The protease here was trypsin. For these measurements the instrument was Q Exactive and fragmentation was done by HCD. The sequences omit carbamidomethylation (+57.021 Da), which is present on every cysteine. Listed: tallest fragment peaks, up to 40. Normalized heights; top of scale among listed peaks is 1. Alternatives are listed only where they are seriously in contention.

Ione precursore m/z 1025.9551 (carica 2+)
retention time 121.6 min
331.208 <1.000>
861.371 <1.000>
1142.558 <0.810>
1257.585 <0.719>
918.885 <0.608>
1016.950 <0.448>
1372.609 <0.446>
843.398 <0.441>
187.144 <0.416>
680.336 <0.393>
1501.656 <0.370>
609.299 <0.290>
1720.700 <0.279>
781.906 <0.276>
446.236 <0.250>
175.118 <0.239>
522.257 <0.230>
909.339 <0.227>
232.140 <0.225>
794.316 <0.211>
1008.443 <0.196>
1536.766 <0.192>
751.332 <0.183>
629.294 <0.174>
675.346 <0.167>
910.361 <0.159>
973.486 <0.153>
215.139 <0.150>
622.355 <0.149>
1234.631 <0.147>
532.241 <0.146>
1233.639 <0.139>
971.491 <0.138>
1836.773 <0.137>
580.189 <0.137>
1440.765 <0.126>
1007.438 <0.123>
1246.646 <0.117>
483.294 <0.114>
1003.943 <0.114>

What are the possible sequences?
{"TIDGYEDN[Deamidated]GNKYAYDVGR": "99%"}

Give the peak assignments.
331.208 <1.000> y3
861.371 <1.000> y15++
1142.558 <0.810> y10
1257.585 <0.719> y11
918.885 <0.608> y16++
1016.950 <0.448> precursor-H2O++
1372.609 <0.446> y12
843.398 <0.441> y7
187.144 <0.416> a2
680.336 <0.393> y6
1501.656 <0.370> y13
609.299 <0.290> y5
1720.700 <0.279> b15
781.906 <0.276> ?
446.236 <0.250> y4
175.118 <0.239> y1
522.257 <0.230> ?
909.339 <0.227> b8
232.140 <0.225> y2
794.316 <0.211> b7
1008.443 <0.196> ?
1536.766 <0.192> ?
751.332 <0.183> y13++
629.294 <0.174> y11++
675.346 <0.167> ?
910.361 <0.159> ?
973.486 <0.153> ?
215.139 <0.150> b2
622.355 <0.149> ?
1234.631 <0.147> ?
532.241 <0.146> b5-H2O
1233.639 <0.139> ?
971.491 <0.138> y8
1836.773 <0.137> y16
580.189 <0.137> ?
1440.765 <0.126> ?
1007.438 <0.123> ?
1246.646 <0.117> ?
483.294 <0.114> ?
1003.943 <0.114> ?

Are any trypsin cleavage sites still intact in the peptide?
1, namely after K11.

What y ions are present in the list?
y1, y2, y3, y4, y5, y6, y7, y8, y10, y11, y12, y13, y15 and y16.

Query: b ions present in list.
b2, b7, b8 and b15.

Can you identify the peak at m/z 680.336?
Peak at m/z 680.336, assigned y6: the last 6 residues (AYDVGR), charge 1+.